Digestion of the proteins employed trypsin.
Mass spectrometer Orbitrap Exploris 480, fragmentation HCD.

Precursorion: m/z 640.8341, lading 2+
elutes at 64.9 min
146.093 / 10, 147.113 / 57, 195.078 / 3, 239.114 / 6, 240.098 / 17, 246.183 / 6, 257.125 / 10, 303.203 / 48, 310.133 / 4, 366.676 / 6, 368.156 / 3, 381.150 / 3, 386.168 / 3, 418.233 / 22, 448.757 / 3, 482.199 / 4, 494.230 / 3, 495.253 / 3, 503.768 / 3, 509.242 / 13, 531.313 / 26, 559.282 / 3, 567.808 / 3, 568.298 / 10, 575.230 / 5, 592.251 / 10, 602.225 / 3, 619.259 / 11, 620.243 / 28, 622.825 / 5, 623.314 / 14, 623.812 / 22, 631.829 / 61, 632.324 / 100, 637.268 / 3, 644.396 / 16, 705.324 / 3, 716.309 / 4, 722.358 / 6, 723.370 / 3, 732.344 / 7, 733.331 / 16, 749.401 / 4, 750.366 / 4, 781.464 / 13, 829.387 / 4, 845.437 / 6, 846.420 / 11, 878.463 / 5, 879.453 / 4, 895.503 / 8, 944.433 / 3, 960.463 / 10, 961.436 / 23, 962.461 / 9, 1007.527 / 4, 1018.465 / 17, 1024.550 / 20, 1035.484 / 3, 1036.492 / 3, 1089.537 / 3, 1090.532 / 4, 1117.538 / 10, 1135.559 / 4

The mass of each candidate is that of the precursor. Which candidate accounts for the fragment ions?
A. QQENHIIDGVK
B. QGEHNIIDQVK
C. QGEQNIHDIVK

The answer is QQENHIIDGVK, option A. Matching the b and y ions to the spectrum gives 14 for A, 3 for B and 3 for C.

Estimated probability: 0.99
Annotated peaks:
147.113: y(1)
246.183: y(2)
303.203: y(3)
418.233: y(4)
531.313: y(5)
644.396: y(6)
781.464: y(7)
895.503: y(8)
1024.550: y(9)
257.125: b(2)
386.168: b(3)
637.268: b(5)
750.366: b(6)
1035.484: b(9)
878.463: y(8)-NH3
1007.527: y(9)-NH3
503.768: y(9)-H2O^2+
1135.559: y(10)-NH3
567.808: y(10)-H2O^2+
568.298: y(10)-NH3^2+
239.114: b(2)-H2O
240.098: b(2)-NH3
368.156: b(3)-H2O
482.199: b(4)-H2O
619.259: b(5)-H2O
620.243: b(5)-NH3
310.133: b(5)-H2O^2+
732.344: b(6)-H2O
733.331: b(6)-NH3
366.676: b(6)-H2O^2+
845.437: b(7)-H2O
846.420: b(7)-NH3
960.463: b(8)-H2O
961.436: b(8)-NH3
1018.465: b(9)-NH3
509.242: b(9)-H2O^2+
1117.538: b(10)-NH3
722.358: a(6)
631.829: parent-H2O^2+
632.324: parent-NH3^2+
381.150: int ENH
1036.492: b(9) M+1